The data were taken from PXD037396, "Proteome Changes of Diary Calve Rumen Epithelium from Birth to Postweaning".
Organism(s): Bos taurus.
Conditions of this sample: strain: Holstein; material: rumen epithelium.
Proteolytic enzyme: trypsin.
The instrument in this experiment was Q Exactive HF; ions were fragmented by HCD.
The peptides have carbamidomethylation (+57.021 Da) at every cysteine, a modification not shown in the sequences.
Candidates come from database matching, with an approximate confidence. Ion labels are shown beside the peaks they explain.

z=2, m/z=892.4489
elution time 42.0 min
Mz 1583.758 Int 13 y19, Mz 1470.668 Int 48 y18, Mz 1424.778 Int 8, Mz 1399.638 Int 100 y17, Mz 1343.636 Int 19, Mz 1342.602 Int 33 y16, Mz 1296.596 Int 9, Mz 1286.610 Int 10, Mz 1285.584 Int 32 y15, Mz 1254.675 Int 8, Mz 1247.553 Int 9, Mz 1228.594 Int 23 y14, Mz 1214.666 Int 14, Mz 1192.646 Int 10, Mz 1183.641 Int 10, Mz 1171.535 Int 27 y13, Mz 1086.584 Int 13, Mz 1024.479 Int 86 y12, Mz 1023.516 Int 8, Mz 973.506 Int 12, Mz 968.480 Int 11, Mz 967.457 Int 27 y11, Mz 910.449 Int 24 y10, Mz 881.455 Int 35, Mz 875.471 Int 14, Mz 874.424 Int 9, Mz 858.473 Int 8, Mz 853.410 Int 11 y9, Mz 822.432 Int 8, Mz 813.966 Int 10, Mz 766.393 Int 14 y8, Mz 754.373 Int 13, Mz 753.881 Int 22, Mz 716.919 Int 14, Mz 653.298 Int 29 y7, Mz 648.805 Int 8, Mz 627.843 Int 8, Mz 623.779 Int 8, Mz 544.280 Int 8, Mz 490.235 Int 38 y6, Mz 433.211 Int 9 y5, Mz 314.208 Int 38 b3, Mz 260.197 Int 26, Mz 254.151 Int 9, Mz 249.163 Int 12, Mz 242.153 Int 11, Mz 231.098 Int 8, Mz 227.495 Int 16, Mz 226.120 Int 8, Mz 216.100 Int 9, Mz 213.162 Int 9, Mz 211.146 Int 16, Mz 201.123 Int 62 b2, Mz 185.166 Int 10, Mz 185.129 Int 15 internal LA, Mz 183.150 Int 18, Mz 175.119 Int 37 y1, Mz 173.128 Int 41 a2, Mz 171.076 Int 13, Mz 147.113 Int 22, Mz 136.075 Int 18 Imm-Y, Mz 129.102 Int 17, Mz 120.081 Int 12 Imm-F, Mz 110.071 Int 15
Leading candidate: SLLAGGGGFGGGSLYGGGGSR, 90%
Modifications: none | Elemental formula: C76H118N24O26 | Calculated mass: 1782.8649 Da | Precursor error: +10.3 ppm | Share of listed intensity explained: 58% | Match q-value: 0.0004 | Source protein: KRT15 protein (KRT15, Q17QL7) | Residues: 22-42 | Species: Bos taurus | Neutral mass: 1782.883 Da